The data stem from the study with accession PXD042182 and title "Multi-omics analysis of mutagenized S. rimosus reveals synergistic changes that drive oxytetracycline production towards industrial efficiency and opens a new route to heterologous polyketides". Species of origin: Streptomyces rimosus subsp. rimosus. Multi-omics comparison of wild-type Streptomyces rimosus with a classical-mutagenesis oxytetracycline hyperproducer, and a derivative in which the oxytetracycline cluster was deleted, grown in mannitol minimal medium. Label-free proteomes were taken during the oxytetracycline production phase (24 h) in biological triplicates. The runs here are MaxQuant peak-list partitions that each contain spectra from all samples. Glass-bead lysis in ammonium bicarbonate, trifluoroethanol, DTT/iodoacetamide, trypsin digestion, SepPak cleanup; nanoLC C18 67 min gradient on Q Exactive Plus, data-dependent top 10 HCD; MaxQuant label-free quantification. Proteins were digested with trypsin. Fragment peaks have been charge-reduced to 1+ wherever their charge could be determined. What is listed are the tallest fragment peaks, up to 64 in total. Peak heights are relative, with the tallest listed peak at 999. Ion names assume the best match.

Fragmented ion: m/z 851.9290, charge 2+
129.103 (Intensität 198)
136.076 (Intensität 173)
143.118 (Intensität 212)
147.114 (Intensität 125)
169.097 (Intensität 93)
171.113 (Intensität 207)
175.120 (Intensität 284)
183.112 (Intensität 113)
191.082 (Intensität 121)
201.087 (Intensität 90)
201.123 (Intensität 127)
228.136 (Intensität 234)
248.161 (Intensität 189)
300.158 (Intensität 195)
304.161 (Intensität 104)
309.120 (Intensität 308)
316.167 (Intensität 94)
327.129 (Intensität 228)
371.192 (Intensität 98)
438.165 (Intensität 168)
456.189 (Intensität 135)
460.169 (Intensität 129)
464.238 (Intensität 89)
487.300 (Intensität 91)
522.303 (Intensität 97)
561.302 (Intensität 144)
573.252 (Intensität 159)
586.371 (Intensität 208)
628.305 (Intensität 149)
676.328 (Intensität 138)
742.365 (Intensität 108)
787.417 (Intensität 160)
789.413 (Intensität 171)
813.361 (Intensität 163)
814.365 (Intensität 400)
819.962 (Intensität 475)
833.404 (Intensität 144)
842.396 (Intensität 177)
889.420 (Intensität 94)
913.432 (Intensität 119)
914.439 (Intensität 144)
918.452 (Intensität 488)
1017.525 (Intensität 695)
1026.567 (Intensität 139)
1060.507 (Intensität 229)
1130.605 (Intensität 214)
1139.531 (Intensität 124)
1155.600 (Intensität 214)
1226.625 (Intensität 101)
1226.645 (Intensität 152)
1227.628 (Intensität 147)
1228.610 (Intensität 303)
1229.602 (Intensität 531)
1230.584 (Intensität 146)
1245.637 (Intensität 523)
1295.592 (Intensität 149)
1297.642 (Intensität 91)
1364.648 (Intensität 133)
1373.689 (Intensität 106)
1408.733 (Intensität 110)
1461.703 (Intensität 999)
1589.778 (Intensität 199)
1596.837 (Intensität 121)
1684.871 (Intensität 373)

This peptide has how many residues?
14 residues in total.

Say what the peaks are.
m/z 129.103: y1-18
m/z 147.114: y1
m/z 183.112: b2-18
m/z 201.123: b2
m/z 460.169: int. SEQD
m/z 561.302: y4
m/z 573.252: b5
m/z 676.328: y5
m/z 789.413: y6
m/z 914.439: b8
m/z 918.452: y7
m/z 1017.525: y8
m/z 1130.605: y9
m/z 1227.628: y10-18
m/z 1228.610: y10-17
m/z 1245.637: y10
m/z 1373.689: y11
m/z 1589.778: y13

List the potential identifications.
ISEQDIVELDEERK
Conf.: confident

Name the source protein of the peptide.
SPFH domain / Band 7 family protein (SRIMR7_14220, A0ABY3Z0N1), residues 285 to 298.

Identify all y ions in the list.
y1, y4, y5, y6, y7, y8, y9, y10, y11 and y13.

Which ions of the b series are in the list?
b2, b5 and b8.

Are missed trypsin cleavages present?
1 (after R13).